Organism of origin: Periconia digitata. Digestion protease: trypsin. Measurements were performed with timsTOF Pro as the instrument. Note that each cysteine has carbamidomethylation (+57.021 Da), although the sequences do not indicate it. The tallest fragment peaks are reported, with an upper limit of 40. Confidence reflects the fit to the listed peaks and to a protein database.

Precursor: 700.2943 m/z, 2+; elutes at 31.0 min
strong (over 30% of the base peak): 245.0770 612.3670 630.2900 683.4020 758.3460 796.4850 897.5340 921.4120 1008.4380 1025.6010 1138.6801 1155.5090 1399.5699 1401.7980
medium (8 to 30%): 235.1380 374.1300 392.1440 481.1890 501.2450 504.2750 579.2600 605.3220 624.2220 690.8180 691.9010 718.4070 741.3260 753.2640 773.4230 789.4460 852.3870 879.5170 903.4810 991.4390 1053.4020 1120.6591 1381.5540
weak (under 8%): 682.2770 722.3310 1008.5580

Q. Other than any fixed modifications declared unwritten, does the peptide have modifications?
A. Nope.

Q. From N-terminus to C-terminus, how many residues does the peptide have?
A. The peptide is 11 residues long.

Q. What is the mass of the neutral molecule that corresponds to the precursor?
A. 1398.574 Da, calculated as (m/z − 1.00728) × 2.

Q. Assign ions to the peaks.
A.
245.08 b_2
374.13 b_3-H2O
392.14 b_3
501.25 y_4
624.22 b_5-H2O
630.29 y_5
741.33 y_6-NH3
753.26 b_6-NH3
758.35 y_6
921.41 y_7
1008.44 y_8
1155.51 y_9
1399.57 parent

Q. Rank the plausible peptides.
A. DEFSYQEMITH
Confidence in the match: very high

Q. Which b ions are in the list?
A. b2 and b3.

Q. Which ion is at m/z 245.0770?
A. m/z 245.0770 = b_2; the first 2 residues (DE), charge 1+.

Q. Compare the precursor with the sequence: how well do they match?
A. The calculated m/z equals 700.2954; accordingly, the error equals -1.5 ppm.

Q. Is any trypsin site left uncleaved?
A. None.